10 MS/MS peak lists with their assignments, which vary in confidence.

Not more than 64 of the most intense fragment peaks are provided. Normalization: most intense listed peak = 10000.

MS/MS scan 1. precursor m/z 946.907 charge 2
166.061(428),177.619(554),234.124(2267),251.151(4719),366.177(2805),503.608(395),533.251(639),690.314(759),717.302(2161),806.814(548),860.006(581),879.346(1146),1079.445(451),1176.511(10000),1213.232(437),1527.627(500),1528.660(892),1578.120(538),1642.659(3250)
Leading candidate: LHDMGYPSIGC[Carbamidomethyl]EPC[Carbamidomethyl]TR
Chance of being right: 90%
Alternative assignments: none close
Cleavages seen: 6 of 15
Species: Nitrososphaera viennensis
Annotation: 251.151 -> b2; 366.177 -> b3; 533.251 -> y4; 717.302 -> b6; 879.346 -> y7; 1079.445 -> y9; 1176.511 -> y10; 1527.627 -> y13; 1642.659 -> y14

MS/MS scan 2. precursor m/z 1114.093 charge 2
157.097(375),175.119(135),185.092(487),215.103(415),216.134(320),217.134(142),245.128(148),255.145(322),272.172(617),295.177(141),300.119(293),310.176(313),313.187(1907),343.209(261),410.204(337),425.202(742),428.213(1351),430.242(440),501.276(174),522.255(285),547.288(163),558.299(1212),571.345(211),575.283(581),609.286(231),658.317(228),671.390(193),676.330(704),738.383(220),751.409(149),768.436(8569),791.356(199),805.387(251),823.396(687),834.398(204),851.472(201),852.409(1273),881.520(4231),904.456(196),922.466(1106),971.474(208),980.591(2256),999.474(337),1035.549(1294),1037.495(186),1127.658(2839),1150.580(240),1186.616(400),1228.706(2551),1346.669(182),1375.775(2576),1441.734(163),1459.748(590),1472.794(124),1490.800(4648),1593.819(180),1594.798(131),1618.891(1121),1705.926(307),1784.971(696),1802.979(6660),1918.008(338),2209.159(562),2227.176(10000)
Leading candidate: [Gln->pyro-Glu]-QVVDPSKDFTFVLPIGASAPR
Chance of being right: 99%
Alternative assignments: none close
Cleavages seen: 17 of 20
Species: Nitrososphaera viennensis
Annotation: 157.097 -> int. PS-CO; 175.119 -> y1; 185.092 -> int. PS; 215.103 -> int. VD; 216.134 -> int. SK; 255.145 -> y2-NH3; 272.172 -> y2; 295.177 -> int. PSK-H2O; 300.119 -> int. DPS; 310.176 -> b3; 313.187 -> int. PSK; 343.209 -> y3; 425.202 -> b4; 428.213 -> int. DPSK; 430.242 -> y4; 501.276 -> y5; 522.255 -> b5; 558.299 -> y6; 575.283 -> int. PSKDF; 609.286 -> b6; 676.330 -> int. PSKDFT; 751.409 -> y8-NH3; 768.436 -> y8; 834.398 -> b8-H2O; 852.409 -> b8; 881.520 -> y9; 980.591 -> y10; 999.474 -> b9; 1127.658 -> y11; 1228.706 -> y12; 1346.669 -> b12; 1375.775 -> y13; 1441.734 -> b13-H2O; 1459.748 -> b13; 1472.794 -> y14-H2O; 1490.800 -> y14; 1618.891 -> y15; 1705.926 -> y16; 1784.971 -> y17-H2O; 1802.979 -> y17; 1918.008 -> y18; 2227.176 -> precursor

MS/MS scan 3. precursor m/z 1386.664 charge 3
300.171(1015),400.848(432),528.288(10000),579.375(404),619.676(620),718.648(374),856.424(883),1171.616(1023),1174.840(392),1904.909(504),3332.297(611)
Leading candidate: IWPGDLNSEIGQALLNC[Carbamidomethyl]DEKGPAMM[Oxidation]MVTTINVDPQAGR
Chance of being right: 20%
Alternative assignments: IWPGDLNSEIGQALLNC[Carbamidomethyl]DEKGPAM[Oxidation]MMVTTINVDPQAGR (20%); IWPGDLNSEIGQALLNC[Carbamidomethyl]DEKGPAMMM[Oxidation]VTTINVDPQAGR (20%)
The site of the modification is ambiguous.
Annotation, taking the likeliest candidate: 300.171 -> b2; 528.288 -> y5; 856.424 -> y8; 1171.616 -> y11; 1904.909 -> y18

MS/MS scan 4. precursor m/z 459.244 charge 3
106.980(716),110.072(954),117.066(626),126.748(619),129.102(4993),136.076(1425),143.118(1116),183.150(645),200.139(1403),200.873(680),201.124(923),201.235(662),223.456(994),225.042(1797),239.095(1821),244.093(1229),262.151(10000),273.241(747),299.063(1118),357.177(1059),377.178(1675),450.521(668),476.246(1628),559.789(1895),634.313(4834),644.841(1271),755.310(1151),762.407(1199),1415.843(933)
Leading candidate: SGLNELKSAVDSR
Chance of being right: 99%
Alternative assignments: none close
Cleavages seen: 7 of 12
Species: Nitrososphaera viennensis
Annotation: 117.066 -> a2; 244.093 -> int. NE; 262.151 -> y2; 357.177 -> int. LNE; 377.178 -> y3; 476.246 -> y4; 559.789 -> y10²⁺; 634.313 -> y6; 644.841 -> y12²⁺; 762.407 -> y7

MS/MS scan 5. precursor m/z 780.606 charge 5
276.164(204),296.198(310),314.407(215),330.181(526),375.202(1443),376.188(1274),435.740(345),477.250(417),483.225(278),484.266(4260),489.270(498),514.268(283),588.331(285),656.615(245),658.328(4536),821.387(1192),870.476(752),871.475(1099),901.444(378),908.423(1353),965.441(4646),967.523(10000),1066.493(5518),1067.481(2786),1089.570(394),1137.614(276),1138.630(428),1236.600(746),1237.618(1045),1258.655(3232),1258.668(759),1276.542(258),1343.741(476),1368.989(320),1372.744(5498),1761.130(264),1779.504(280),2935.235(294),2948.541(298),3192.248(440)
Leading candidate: FNIFDILVGEKGDSDYGKKPVVIQGITGSYGSTHTR
Chance of being right: 90%
Alternative assignments: none close
Cleavages seen: 9 of 35
Species: Nitrososphaera viennensis
Annotation: 276.164 -> y2; 296.198 -> int. PVV; 375.202 -> b3; 376.188 -> int. IFD; 483.225 -> y9²⁺; 489.270 -> int. IFDI; 514.268 -> y4; 658.328 -> y6; 821.387 -> y7; 908.423 -> y8; 965.441 -> y9; 1066.493 -> y10; 1236.600 -> y12; 1258.668 -> b11-H2O

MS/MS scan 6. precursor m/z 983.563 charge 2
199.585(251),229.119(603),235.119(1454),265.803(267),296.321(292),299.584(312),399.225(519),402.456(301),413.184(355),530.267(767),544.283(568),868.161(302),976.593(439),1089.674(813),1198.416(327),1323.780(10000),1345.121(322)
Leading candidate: VELGMIPHILDTIIFVR
Chance of being right: 90%
Alternative assignments: none close
Cleavages seen: 6 of 16
Species: Nitrososphaera viennensis
Annotation: 229.119 -> b2; 235.119 -> int. PH; 399.225 -> b4; 530.267 -> b5; 976.593 -> y8; 1089.674 -> y9; 1323.780 -> y11

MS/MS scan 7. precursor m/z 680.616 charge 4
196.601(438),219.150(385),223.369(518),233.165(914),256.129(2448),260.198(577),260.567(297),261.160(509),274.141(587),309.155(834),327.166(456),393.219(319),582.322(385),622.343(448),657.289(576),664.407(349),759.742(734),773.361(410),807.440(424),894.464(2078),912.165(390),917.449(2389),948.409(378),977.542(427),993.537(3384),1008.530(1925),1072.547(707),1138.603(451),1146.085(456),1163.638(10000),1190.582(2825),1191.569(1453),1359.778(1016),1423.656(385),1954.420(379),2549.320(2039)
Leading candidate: GISSVFIVDRDGNPVGIVSERDFIK
Chance of being right: 90%
Alternative assignments: none close
Cleavages seen: 9 of 24
Species: Nitrososphaera viennensis
Annotation: 233.165 -> int. FI-CO; 256.129 -> int. SSV-H2O; 260.198 -> y2; 261.160 -> int. FI; 274.141 -> int. SSV; 327.166 -> b4-H2O; 582.322 -> y10²⁺; 807.440 -> y6; 894.464 -> y7; 993.537 -> y8; 1008.530 -> y18²⁺; 1138.603 -> y20²⁺; 1163.638 -> y10; 1359.778 -> y12; 2549.320 -> y23

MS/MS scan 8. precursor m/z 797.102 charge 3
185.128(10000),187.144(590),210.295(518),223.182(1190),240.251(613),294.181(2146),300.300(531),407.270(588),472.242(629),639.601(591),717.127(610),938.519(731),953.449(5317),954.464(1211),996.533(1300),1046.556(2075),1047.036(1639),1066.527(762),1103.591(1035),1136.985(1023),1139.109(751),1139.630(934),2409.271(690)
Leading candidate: IALTDAIERLNLLGC[Carbamidomethyl]GNSALFK
Chance of being right: 90%
Alternative assignments: none close
Cleavages seen: 7 of 21
Species: Nitrososphaera viennensis
Annotation: 185.128 -> b2; 294.181 -> y2; 407.270 -> y3; 938.519 -> y17²⁺; 953.449 -> y9; 1046.556 -> y19²⁺; 1066.527 -> y10

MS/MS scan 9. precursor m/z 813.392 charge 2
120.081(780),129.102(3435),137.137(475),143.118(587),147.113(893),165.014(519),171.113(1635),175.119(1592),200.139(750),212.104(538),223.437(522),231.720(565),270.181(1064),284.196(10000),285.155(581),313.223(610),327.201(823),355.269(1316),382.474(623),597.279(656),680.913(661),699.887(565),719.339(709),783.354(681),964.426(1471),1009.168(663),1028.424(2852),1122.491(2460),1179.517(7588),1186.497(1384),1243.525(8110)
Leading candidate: IGIVGGTGGMGEGFAM[Oxidation]R
Chance of being right: 95%
Alternative assignments: none close
Cleavages seen: 8 of 16
Species: Nitrososphaera viennensis
Annotation: 120.081 -> imm. F; 143.118 -> a2; 171.113 -> b2; 175.119 -> y1; 270.181 -> int. GIV; 284.196 -> b3; 327.201 -> int. GIVG; 597.279 -> y5; 719.339 -> y15-H2O²⁺; 783.354 -> y7; 964.426 -> y10-CH4SO; 1028.424 -> y10; 1179.517 -> y13-CH4SO; 1186.497 -> y12; 1243.525 -> y13

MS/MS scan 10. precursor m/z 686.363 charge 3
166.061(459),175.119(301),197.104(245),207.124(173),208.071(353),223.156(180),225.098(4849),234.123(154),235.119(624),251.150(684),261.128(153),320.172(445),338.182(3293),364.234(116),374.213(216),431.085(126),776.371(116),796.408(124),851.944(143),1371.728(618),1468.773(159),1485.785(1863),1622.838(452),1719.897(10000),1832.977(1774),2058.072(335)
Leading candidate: SHLPHPITRIEAAMEQAR
Chance of being right: 90%
Alternative assignments: none close
Cleavages seen: 7 of 17
Species: Nitrososphaera viennensis
Annotation: 175.119 -> y1; 197.104 -> a2; 207.124 -> int. PH-CO; 223.156 -> int. HL-CO; 225.098 -> b2; 235.119 -> int. PH; 251.150 -> int. HL; 320.172 -> b3-H2O; 338.182 -> b3; 374.213 -> y3; 776.371 -> y7; 851.944 -> y15-NH3²⁺; 1485.785 -> y13; 1622.838 -> y14; 1719.897 -> y15; 1832.977 -> y16

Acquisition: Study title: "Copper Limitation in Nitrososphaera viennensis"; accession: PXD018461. The sample was prepared from Nitrososphaera viennensis EN76. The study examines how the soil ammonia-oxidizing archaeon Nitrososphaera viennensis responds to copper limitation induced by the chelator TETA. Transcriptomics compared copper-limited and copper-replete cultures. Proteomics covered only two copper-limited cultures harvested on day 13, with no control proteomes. The protease used was trypsin. Instrument: Q Exactive Plus. These are deconvoluted peaks, so an ion of higher charge, the precursor included, can appear at its 1+ m/z.